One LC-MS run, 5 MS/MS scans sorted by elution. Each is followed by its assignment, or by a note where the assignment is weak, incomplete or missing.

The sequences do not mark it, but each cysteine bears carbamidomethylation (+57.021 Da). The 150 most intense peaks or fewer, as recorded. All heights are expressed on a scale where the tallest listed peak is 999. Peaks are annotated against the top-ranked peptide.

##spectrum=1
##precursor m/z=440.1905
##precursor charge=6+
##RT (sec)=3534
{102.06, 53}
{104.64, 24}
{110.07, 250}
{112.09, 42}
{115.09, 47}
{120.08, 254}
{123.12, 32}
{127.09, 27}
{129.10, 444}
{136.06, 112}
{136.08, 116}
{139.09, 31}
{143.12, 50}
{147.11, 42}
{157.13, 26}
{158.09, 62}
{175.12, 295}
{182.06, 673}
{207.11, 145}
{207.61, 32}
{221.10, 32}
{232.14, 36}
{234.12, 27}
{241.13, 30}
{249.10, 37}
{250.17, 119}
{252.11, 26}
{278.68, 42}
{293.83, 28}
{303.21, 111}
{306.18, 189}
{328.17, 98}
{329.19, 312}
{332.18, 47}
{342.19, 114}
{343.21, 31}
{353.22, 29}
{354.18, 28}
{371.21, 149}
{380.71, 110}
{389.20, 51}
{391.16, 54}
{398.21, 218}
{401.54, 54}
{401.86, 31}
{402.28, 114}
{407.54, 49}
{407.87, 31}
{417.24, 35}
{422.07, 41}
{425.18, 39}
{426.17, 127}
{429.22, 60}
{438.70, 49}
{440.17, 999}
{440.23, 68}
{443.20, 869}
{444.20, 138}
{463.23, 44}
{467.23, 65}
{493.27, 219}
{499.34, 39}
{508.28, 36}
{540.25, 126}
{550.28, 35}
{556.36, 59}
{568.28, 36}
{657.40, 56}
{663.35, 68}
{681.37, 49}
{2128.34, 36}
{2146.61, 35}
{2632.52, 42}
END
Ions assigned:
175.12 → y1
303.21 → y2
402.28 → y3
499.34 → y4
250.17 → y4^2
556.36 → y5
278.68 → y5^2
657.40 → y6
158.09 → y1-NH3
102.06 → imm E
110.07 → imm H
112.09 → imm R-NH3
120.08 → imm F
Putative peptide: TKFAS(+79.97)DDEHDEHDENGATGPVKR as its M+1 isotope, weak; T(+79.97)KFASDDEHDEHDENGATGPVKR as its M+1 isotope, very weak; TKFAS(+79.97)DDEHDEHDEN(+0.98)GATGPVKR, very weak
Protein match: Lupus La protein (SSB, P05455); Protein positions: 362-384

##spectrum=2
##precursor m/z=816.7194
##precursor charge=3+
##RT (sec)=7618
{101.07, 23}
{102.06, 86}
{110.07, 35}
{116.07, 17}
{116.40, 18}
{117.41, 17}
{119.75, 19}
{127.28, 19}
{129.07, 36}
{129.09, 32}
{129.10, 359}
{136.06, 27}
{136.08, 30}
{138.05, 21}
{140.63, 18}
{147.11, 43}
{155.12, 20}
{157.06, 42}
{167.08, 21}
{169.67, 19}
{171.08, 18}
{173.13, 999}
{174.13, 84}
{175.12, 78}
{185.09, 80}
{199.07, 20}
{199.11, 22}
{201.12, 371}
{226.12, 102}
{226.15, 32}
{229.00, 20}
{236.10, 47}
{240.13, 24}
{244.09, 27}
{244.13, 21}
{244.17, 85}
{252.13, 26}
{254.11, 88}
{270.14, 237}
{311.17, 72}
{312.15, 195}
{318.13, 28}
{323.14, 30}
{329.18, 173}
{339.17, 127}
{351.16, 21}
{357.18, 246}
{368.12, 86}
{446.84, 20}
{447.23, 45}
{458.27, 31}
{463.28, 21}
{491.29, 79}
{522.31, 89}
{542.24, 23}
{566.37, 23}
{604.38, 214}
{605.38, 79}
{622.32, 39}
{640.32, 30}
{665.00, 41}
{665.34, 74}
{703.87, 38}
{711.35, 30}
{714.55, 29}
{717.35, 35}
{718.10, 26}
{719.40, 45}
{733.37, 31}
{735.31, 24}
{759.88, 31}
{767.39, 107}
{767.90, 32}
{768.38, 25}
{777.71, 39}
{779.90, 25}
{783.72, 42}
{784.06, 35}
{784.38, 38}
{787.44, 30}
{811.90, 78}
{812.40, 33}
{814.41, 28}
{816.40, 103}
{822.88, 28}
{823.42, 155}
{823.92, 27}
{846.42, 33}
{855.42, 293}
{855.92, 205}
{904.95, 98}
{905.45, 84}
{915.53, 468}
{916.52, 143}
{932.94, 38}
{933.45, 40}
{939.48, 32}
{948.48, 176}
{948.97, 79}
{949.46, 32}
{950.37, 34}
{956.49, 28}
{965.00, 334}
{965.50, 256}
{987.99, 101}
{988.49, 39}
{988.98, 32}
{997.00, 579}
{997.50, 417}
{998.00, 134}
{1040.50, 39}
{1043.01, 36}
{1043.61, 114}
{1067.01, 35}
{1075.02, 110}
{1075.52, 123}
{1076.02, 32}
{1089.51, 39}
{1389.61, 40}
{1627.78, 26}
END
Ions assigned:
147.11 → y1
491.29 → y4
604.38 → y5
719.40 → y6
915.53 → y8
458.27 → y8^2
522.31 → y9^2
703.87 → y12^2
811.90 → y14^2
855.42 → y15^2
904.95 → y16^2
948.48 → y17^2
997.00 → y18^2
201.12 → b2
368.12 → b3
129.10 → y1-H2O
759.88 → y13-NH3^2
779.90 → y14-CH4SO^2
823.42 → y15-CH4SO^2
846.42 → y15-H2O^2
939.48 → y17-H2O^2
965.00 → y18-CH4SO^2
987.99 → y18-H2O^2
1075.02 → y20-H3PO4^2
270.14 → b3-H3PO4
357.18 → b4-H3PO4
640.32 → b7-H3PO4
173.13 → a2
783.72 → precursor-H3PO4^3
167.08 → int SP-H2O
185.09 → int SP
226.15 → int KP
244.13 → int DK
312.15 → int PVD
318.13 → int SET
102.06 → imm E
174.13 → a2 13C
605.38 → y5 13C
784.06 → precursor-H3PO4^3 13C
812.40 → y14^2 13C
823.92 → y15-CH4SO^2 13C
905.45 → y16^2 13C
916.52 → y8 13C
948.97 → y17^2 13C
965.50 → y18-CH4SO^2 13C
988.49 → y18-H2O^2 13C
997.50 → y18^2 13C
998.00 → y18^2 13C2
1075.52 → y20-H3PO4^2 13C
1076.02 → y20-H3PO4^2 13C2
Putative peptide: SIS(+79.97)SPSVSSETM(+15.99)DKPVDLSTRK as its M+1 isotope, strong; SISS(+79.97)PSVSSETM(+15.99)DKPVDLSTRK as its M+1 isotope, very weak
Positional isomers that this scan does not fully resolve.
Share of listed intensity explained: 71%; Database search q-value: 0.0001; Protein match: E3 SUMO-protein ligase RanBP2 (RANBP2, P49792); Protein positions: 2802-2823

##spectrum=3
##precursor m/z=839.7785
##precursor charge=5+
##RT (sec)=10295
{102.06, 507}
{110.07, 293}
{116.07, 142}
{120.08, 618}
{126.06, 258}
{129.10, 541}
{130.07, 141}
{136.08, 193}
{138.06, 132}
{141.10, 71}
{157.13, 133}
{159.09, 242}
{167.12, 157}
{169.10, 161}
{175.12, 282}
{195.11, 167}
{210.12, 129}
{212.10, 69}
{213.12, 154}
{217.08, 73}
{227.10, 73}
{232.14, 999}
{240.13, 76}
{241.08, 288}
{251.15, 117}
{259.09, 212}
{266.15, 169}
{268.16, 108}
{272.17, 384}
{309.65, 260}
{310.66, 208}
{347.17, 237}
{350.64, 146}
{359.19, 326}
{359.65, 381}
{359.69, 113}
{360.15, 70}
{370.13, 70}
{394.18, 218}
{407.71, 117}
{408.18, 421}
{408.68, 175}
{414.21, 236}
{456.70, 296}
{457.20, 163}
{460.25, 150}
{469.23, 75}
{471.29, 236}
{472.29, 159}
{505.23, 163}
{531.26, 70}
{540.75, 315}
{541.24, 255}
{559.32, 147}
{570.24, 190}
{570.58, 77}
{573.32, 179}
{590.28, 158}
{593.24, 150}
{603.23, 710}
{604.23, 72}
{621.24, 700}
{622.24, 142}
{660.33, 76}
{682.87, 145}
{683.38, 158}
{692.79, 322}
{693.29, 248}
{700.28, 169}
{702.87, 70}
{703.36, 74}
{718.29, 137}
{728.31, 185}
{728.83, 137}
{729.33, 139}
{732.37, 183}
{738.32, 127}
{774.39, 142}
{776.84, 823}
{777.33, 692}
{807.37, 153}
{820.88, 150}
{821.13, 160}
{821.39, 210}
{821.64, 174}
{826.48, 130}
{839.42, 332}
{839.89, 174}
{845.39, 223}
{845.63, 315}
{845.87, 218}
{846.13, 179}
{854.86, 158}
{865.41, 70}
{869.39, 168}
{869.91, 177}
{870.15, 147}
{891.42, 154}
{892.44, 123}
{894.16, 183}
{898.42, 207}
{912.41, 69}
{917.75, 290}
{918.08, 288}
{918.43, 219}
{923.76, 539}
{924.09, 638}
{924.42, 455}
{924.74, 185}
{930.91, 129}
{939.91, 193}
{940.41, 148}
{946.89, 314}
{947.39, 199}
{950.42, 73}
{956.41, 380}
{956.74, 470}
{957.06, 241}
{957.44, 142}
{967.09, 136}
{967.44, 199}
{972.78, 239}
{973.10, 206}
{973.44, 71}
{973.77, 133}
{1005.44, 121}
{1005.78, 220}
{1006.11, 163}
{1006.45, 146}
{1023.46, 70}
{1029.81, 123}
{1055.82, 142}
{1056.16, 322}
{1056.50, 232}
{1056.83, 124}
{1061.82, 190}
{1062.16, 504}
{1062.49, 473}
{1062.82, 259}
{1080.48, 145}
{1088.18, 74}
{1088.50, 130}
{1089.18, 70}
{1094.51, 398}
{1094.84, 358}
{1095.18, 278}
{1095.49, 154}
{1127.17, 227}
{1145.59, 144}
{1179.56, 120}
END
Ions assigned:
175.12 → y1
232.14 → y2
347.17 → y3
309.65 → y5^2
692.79 → y13^2
728.31 → y14^2
776.84 → y15^2
956.41 → y28^3
1005.44 → y29^3
621.24 → b5
718.29 → b6
359.65 → b6^2
408.18 → b7^2
456.70 → b8^2
505.23 → b9^2
1080.48 → b10
540.75 → b10^2
1179.56 → b11
590.28 → b11^2
854.86 → y17-H3PO4^2
939.91 → y19-H3PO4^2
603.23 → b5-H2O
700.28 → b6-H2O
310.66 → b6-H3PO4^2
350.64 → b6-H2O^2
359.19 → b7-H3PO4^2
407.71 → b8-H3PO4^2
102.06 → a1
593.24 → a5
141.10 → int PA-CO
167.12 → int PP-CO
169.10 → int PA
195.11 → int PP
227.10 → int PE
240.13 → int PAA
266.15 → int PAP
268.16 → int PAV
460.25 → int PAPPP
559.32 → int PPPPAV
120.08 → imm F
136.08 → imm Y
359.69 → b7-H3PO4^2 13C
360.15 → b6^2 13C
408.68 → b7^2 13C
457.20 → b8^2 13C
604.23 → b5-H2O 13C
622.24 → b5 13C
693.29 → y13^2 13C
777.33 → y15^2 13C
940.41 → y19-H3PO4^2 13C
956.74 → y28^3 13C
Putative peptide: ERS(+79.97)PAPPPPAVFPAARPEPGDGLSS(+79.97)PAGGSYETGDRDDGR as its M+2 isotope, moderate; ERS(+79.97)PAPPPPAVFPAARPEPGDGLS(+79.97)SPAGGSYETGDRDDGR as its M+2 isotope, very weak
Positional isomers that this scan does not fully resolve.
Protein match: Myocyte-specific enhancer factor 2D (MEF2D, Q14814); Protein positions: 448-487

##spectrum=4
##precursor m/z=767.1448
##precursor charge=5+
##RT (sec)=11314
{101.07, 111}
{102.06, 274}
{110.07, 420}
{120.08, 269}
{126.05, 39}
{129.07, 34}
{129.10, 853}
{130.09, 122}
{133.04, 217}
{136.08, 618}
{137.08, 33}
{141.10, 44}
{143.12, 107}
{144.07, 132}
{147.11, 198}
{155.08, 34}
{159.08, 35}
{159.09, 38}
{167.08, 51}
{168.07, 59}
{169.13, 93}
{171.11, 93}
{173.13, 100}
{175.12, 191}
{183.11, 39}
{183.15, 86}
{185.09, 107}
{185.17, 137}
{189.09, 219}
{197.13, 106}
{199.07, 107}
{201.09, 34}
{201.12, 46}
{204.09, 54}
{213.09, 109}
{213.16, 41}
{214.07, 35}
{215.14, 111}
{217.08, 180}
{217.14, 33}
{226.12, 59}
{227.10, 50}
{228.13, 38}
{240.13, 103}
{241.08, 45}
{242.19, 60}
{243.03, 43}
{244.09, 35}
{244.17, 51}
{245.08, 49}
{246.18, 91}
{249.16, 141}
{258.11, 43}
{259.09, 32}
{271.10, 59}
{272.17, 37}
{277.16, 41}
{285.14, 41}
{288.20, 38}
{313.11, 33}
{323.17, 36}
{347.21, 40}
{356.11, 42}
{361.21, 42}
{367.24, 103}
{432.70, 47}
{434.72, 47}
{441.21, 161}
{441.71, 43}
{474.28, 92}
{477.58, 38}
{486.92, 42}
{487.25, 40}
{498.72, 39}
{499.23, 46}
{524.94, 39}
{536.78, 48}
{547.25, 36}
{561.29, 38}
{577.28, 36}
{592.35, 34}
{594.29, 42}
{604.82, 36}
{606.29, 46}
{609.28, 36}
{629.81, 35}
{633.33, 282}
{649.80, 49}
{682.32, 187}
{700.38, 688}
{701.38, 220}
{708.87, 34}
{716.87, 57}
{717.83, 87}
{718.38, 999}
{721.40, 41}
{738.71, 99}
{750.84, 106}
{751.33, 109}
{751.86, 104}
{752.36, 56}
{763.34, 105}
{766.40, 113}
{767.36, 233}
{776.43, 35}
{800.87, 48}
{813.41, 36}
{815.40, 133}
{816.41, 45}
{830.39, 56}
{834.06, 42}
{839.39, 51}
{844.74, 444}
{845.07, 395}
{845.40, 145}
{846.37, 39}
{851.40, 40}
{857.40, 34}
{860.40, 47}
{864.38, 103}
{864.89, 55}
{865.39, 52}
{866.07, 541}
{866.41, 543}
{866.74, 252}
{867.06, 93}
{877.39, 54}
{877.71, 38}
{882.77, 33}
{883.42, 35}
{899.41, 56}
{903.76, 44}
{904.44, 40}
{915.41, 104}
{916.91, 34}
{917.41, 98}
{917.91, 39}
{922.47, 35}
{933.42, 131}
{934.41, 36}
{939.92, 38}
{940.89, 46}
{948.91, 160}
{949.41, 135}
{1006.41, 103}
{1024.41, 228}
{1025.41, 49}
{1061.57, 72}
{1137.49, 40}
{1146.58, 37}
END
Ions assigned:
175.12 → y1
288.20 → y2
474.28 → y3
700.38 → y5
815.40 → y6
536.78 → y8^2
594.29 → y9^2
277.16 → b2
561.29 → b4
763.34 → b6
864.38 → b7
432.70 → b7^2
1024.41 → b8
1137.49 → b9
649.80 → y10-H2O^2
750.84 → y12-H3PO4^2
846.37 → b7-H2O
1006.41 → b8-H2O
249.16 → a2
367.24 → int PLR
721.40 → int PLRPQE
101.07 → imm Q
102.06 → imm E
110.07 → imm H
120.08 → imm F
133.04 → imm C(cam)
136.08 → imm Y
159.09 → imm W
137.08 → imm Y 13C
701.38 → y5 13C
816.41 → y6 13C
865.39 → b7 13C
1025.41 → b8 13C
Putative peptide: LYFHSDTCLPLRPQEM(+15.99)EVDS(+79.97)EDEKDPEWLR as its M+1 isotope, strong
Share of listed intensity explained: 29%; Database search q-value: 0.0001; Protein match: Polycomb protein SUZ12 (SUZ12, Q15022); Protein positions: 564-593

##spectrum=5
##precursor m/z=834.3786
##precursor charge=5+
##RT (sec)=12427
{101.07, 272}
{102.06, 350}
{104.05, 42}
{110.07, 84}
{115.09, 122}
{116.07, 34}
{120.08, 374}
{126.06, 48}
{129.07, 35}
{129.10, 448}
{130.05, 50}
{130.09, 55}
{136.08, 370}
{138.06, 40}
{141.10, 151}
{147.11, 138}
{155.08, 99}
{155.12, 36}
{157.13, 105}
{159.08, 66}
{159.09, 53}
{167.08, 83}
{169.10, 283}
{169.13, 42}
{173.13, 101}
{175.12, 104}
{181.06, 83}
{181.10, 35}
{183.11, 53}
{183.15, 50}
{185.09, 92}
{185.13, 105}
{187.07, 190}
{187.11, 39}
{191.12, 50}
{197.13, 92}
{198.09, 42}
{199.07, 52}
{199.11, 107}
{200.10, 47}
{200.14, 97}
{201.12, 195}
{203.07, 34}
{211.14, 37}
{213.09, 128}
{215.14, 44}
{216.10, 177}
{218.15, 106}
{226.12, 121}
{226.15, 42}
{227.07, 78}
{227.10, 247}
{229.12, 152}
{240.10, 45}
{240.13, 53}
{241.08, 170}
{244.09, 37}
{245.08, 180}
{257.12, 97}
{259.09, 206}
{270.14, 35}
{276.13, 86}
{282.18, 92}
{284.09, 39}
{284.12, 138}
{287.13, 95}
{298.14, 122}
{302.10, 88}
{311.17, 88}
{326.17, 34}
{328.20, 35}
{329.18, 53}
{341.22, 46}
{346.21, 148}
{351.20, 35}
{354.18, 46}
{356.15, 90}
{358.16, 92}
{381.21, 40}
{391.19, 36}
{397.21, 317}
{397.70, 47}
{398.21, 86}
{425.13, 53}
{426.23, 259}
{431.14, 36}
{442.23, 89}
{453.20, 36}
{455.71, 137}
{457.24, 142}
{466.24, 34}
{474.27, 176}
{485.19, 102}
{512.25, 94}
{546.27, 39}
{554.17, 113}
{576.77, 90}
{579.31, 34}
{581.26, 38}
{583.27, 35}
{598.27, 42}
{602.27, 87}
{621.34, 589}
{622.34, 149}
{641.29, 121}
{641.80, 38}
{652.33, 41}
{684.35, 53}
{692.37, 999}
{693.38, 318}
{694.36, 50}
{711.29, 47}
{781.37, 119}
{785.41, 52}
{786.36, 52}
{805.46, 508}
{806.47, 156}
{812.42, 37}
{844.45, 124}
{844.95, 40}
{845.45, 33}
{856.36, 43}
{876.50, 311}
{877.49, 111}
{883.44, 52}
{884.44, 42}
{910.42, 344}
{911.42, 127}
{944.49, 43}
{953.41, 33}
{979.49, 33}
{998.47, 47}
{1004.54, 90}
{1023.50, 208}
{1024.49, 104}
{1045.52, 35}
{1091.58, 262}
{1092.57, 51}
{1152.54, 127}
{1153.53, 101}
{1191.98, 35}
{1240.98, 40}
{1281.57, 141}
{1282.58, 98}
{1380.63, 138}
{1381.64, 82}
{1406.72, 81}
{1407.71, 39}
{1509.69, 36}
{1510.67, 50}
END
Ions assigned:
147.11 → y1
218.15 → y2
346.21 → y3
474.27 → y4
621.34 → y5
311.17 → y5^2
692.37 → y6
805.46 → y7
876.50 → y8
1004.54 → y9
1091.58 → y10
1406.72 → y13
844.45 → y16^2
200.14 → b2
426.23 → b4
652.33 → b6
781.37 → b7
391.19 → b7^2
910.42 → b8
455.71 → b8^2
1023.50 → b9
512.25 → b9^2
1152.54 → b10
576.77 → b10^2
1281.57 → b11
641.29 → b11^2
1509.69 → b13
129.10 → y1-H2O
130.09 → y1-NH3
201.12 → y2-NH3
328.20 → y3-H2O
329.18 → y3-NH3
457.24 → y4-NH3
183.11 → b2-NH3
141.10 → int AP-CO
157.13 → int AL-CO
159.08 → int EG-CO
169.10 → int AP
185.09 → int DP-CO
185.13 → int AL
187.07 → int EG
198.09 → int SQ-H2O
199.11 → int PE-CO
200.10 → int QA
203.07 → int DS
213.09 → int DP
216.10 → int SQ
227.07 → int ED-H2O
227.10 → int PE
229.12 → int EV
241.08 → int EE-H2O
245.08 → int ED
257.12 → int QQ
259.09 → int EE
276.13 → int FQ
282.18 → int PAL
284.12 → int DPA
287.13 → int SQA
298.14 → int APE
302.10 → int DEG
356.15 → int EPE
358.16 → int EEV
397.21 → int DPAL
431.14 → int EDEG
453.20 → int PEPE
485.19 → int EPEE
598.27 → int PEEEI
711.29 → int PEPEEE
101.07 → imm Q
102.06 → imm E
120.08 → imm F
622.34 → y5 13C
641.80 → b11^2 13C
693.38 → y6 13C
844.95 → y16^2 13C
845.45 → y16^2 13C2
911.42 → b8 13C
1153.53 → b10 13C
1282.58 → b11 13C
Putative peptide: KAPEPEEEIEEVEES(+79.97)EDEGEDPALDSLSQAIAFQQAK as its M+1 isotope, strong
Share of listed intensity explained: 74%; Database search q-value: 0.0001; Protein match: Zinc finger CCHC-type and RNA-binding motif-containing protein 1 (ZCRB1, Q8TBF4); Protein positions: 141-177

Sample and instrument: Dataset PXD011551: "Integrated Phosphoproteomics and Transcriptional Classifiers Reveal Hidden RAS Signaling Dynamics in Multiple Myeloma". Organism of origin: Homo sapiens. Proteins were subjected to digestion with trypsin. Setup: Q Exactive Plus, HCD.